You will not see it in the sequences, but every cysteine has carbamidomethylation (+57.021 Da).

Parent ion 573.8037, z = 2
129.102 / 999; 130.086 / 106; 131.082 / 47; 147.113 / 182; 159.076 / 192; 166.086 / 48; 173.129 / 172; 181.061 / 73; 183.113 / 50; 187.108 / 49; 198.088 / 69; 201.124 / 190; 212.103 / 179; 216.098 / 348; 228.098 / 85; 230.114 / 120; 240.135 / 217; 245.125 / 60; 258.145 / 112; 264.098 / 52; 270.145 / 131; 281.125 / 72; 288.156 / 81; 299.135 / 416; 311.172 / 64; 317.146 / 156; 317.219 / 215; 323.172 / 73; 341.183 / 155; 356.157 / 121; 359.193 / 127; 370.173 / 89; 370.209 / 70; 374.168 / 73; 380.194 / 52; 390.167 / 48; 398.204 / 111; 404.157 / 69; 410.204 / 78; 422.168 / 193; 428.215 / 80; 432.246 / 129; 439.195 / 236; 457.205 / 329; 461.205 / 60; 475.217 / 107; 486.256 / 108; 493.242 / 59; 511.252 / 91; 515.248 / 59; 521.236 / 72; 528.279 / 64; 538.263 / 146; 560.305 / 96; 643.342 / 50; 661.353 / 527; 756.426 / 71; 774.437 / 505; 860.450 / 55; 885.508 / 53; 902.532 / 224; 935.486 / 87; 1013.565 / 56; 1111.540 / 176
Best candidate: DEKLTQDGLK
Estimated confidence: 99%
Modified residues: none; Molecular formula: C48H83N13O19; Calculated monoisotopic mass: 1145.5928 Da; Explained intensity: 36%; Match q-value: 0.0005; Organism: Caenorhabditis elegans; Neutral mass: 1145.593 Da; Order not fixed by the main ion series: D1-E2, G8-L9
Matched peaks: y1 at 147.113, y3 at 317.219, y4 at 432.246, y5 at 560.305, y6 at 661.353, y7 at 774.437, y8 at 902.532, b4 at 486.256, y1-H2O at 129.102, y1-NH3 at 130.086, y6-H2O at 643.342, y7-H2O at 756.426, y8-NH3 at 885.508, y9-H2O at 1013.565

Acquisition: Sample source (organism): Caenorhabditis elegans. Experimental condition: strain: syp-4::ha(ie29); gfp::cosa-1(meIs8); genotype: HA-tagged SYP-4, GFP-tagged COSA-1; material: meiotic nuclei from germline; time: young adult (48 hours after L1); medium: peptone-enriched nematode growth medium with E. coli OP50; treatment: bait: anti-HA antibody (SYP-4::HA); extract: anti-HA immunoprecipitation, in-gel digestion. The digestion used chymotrypsin.